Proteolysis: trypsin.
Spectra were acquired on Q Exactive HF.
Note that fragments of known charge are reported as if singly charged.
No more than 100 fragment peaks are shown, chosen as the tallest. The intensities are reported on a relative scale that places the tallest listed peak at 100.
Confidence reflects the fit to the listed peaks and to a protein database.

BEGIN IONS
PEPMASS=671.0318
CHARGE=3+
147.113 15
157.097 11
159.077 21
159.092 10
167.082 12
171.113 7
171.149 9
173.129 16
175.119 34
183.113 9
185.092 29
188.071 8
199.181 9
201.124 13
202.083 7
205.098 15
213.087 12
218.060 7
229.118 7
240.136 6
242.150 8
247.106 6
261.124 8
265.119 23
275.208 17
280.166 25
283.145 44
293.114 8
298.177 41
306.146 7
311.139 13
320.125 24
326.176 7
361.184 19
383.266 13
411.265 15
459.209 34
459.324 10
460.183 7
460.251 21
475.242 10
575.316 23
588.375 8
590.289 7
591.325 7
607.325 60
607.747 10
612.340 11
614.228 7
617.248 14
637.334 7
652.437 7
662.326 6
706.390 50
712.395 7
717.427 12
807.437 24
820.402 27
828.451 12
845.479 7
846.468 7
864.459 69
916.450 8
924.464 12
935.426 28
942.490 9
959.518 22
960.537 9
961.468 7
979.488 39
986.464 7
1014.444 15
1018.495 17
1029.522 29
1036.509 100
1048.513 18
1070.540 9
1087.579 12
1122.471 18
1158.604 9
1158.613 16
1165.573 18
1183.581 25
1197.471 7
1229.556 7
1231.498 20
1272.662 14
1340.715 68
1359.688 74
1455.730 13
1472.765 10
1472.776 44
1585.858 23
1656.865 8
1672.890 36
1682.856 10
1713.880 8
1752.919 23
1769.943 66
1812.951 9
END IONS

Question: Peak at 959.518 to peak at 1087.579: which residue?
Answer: Peak-to-peak difference 128.061; matches glutamine (Q), residue mass 128.059.

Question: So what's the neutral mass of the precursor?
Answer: A neutral mass of 2010.074 Da follows from (m/z − 1.00728) × 3.

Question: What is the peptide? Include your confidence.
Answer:
#1 AGIPSIISNAQNQEEALKK - 99%

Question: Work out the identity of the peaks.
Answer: y12 (1359.69); y16 (1769.94); int. IPS (298.18); y15 (1672.89); int. IPS-18 (280.17); y16-17 (1752.92); y14 (1585.86); y8 (959.52); y2 (275.21); y10 (1158.61); y1 (147.11); y11 (1272.66); y9 (1087.58); y7-17 (828.45); int. PSIISN (612.34); y13 (1472.77); y9-17 (1070.54); y8-17 (942.49); y5 (588.38); b3 (242.15); y7 (845.48)

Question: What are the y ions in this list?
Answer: y1, y2, y5, y7, y8, y9, y10, y11, y12, y13, y14, y15 and y16.

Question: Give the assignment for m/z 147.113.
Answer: m/z 147.113 is labelled y1, which refers to the last residue (K), charge 1+.